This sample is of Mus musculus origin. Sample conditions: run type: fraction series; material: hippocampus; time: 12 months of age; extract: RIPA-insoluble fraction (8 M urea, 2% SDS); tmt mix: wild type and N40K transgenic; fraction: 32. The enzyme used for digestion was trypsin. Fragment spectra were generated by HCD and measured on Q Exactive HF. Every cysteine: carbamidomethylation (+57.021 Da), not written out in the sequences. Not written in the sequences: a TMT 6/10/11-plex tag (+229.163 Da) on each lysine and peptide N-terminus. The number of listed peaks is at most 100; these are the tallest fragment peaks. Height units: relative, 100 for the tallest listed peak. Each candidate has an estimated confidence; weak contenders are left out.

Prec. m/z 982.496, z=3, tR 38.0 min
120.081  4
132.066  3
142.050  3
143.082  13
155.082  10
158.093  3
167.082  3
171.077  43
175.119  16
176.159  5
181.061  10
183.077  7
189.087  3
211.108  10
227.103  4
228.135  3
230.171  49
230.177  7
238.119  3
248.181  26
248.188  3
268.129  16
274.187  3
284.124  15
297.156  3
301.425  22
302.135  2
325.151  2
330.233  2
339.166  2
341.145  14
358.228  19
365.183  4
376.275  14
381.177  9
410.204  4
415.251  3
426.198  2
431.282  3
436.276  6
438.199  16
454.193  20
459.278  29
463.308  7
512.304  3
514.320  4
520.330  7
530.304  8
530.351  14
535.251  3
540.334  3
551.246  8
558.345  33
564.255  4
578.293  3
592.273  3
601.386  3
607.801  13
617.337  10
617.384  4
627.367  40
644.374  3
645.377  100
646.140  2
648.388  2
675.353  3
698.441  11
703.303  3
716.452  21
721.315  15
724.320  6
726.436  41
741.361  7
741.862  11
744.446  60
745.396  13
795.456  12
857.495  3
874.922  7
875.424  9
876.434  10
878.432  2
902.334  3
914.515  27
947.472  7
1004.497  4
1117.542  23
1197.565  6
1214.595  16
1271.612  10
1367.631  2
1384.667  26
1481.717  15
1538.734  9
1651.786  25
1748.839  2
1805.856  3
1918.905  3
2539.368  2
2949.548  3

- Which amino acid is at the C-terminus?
  Arginine (R)

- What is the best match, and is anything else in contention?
  QTVSVP(+15.99)GP(+15.99)P(+15.99)GPP(+15.99)GPP(+15.99)GPP(+15.99)GAMGASAGQVR
Conf.: 90%

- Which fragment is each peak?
  175.12,y1+ +R
274.19,y2+ +V
530.30,y5+ +AGQ
617.34,y6+ +S
745.40,y8+ +GA
876.43,y9+ +M
947.47,y10+ +A
1004.50,y11+ +G
1117.54,y12+ +P(+15.99)
1214.60,y13+ +P
607.80,y13++
1271.61,y14+ +G
1384.67,y15+ +P(+15.99)
1481.72,y16+ +P
741.36,y16++
1538.73,y17+ +G
1651.79,y18+ +P(+15.99)
1748.84,y19+ +P
874.92,y19++
1805.86,y20+ +G
1918.91,y21+ +P(+15.99)
358.23,b1+ +Q
459.28,b2+ +T
558.35,b3+ +V
645.38,b4+ +S
744.45,b5+ +V
857.50,b6+ +P(+15.99)
914.52,b7+ +G
158.09,y1-NH3+
1197.57,y13-NH3+
1367.63,y15-NH3+
540.33,b3-H2O+
627.37,b4-H2O+
726.44,b5-H2O+
330.23,a1+
431.28,a2+
530.35,a3+
617.38,a4+
716.45,a5+
143.08,internal P(+15.99)G-CO
155.08,internal GP
171.08,internal P(+15.99)G
211.11,internal PP(+15.99)
227.10,internal P(+15.99)P(+15.99)
228.14,internal QV
268.13,internal P(+15.99)GP
284.12,internal P(+15.99)GP(+15.99)
325.15,internal GPP(+15.99)G
339.17,internal PP(+15.99)GA
341.15,internal GP(+15.99)P(+15.99)G
365.18,internal PP(+15.99)GP
381.18,internal P(+15.99)P(+15.99)GP
438.20,internal P(+15.99)GPP(+15.99)G
454.19,internal P(+15.99)GP(+15.99)P(+15.99)G
535.25,internal P(+15.99)GPP(+15.99)GP
551.25,internal P(+15.99)GP(+15.99)P(+15.99)GP
230.17,cleaved tag
741.86,y16++ M+1
875.42,y19++ M+1

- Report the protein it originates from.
  Collagen alpha-1(XVIII) chain (Col18a1, P39061), residues 1436 to 1464.